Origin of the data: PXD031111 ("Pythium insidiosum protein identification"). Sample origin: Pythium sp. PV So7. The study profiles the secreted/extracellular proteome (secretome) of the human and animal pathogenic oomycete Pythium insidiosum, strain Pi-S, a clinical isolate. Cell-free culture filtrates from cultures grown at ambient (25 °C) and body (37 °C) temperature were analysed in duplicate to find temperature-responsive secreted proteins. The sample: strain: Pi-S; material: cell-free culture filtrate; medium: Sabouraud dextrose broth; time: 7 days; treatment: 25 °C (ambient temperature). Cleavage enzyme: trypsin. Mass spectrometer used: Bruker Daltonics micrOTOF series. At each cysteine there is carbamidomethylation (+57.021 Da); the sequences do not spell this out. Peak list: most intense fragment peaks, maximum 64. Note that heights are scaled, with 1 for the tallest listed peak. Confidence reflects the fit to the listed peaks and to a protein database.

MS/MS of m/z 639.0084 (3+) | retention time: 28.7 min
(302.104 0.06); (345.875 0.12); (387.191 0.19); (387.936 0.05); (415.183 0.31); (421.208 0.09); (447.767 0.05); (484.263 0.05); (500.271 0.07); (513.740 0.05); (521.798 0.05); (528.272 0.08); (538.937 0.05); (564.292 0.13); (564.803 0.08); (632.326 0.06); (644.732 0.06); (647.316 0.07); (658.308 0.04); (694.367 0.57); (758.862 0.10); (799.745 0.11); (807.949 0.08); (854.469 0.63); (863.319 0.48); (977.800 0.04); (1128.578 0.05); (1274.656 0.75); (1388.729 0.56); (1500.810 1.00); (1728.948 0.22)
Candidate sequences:
- DADILIFCLPHQFLGR [90%]
Modified residues: only the fixed ones
Mass error: +11.0 ppm
Intensity explained: 64%
Bond coverage: 7 of 15
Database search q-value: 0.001
Source protein: Glycerol-3-phosphate dehydrogenase [NAD(+)] (P43SY_000429, A0AAD5M1Q8)
Protein positions: 85-100
Order not shown by the fragments: D1-A2, C8-L9, P10-R16
Fragment annotation: 302.10 (b3), 387.19 (a4), 415.18 (b4), 500.27 (a5), 528.27 (b5), 564.29 (y9 2+), 694.37 (y11 2+), 854.47 (y7), 1274.66 (y10), 1500.81 (y12), 1728.95 (y14)